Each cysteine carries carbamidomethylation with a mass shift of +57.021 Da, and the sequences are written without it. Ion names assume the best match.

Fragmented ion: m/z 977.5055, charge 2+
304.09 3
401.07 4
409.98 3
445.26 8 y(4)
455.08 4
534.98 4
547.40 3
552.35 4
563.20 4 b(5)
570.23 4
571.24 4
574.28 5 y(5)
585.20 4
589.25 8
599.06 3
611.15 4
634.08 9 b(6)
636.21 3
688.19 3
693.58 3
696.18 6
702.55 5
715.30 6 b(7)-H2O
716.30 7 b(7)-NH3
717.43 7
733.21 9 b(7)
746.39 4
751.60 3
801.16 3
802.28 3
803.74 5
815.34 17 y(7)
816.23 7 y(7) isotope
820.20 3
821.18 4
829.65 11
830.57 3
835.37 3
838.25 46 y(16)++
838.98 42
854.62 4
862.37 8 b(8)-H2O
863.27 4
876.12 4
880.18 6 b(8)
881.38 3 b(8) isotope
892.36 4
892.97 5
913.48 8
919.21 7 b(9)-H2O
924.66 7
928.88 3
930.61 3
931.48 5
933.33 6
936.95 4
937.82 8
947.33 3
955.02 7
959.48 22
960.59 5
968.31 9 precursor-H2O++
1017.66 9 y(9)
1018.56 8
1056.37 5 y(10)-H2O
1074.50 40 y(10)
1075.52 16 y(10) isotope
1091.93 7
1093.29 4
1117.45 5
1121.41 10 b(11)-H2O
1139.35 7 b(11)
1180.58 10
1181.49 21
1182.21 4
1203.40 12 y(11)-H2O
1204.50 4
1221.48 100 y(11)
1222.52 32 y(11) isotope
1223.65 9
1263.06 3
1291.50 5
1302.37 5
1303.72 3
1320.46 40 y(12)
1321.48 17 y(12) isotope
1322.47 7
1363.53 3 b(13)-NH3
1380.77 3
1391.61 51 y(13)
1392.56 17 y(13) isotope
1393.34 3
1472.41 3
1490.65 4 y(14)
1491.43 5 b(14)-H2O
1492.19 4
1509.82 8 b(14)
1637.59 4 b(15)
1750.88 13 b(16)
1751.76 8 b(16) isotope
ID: YDGQVAVFGSDLQEKLGK
Assignment confidence: 99%
Mass error: +6.2 ppm
Matched intensity: 60%
Cleavages seen: 12 of 17
Observed mass: 1952.996 Da
Order not fixed by the main ion series: Y1-D2, G3-Q4, S10-D11, L12-Q13, G17-K18

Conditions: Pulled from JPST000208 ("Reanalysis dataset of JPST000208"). The biological material was derived from Homo sapiens. Sample details: material: cultured cells; health: colorectal cancer; mixed cell lines: SW480 (non-metastatic) and SW620 (metastatic). The protease here was trypsin. The mass spectrometer used for acquisition was LTQ Orbitrap Velos. Fragment masses are of low resolution, good to about 0.5 m/z.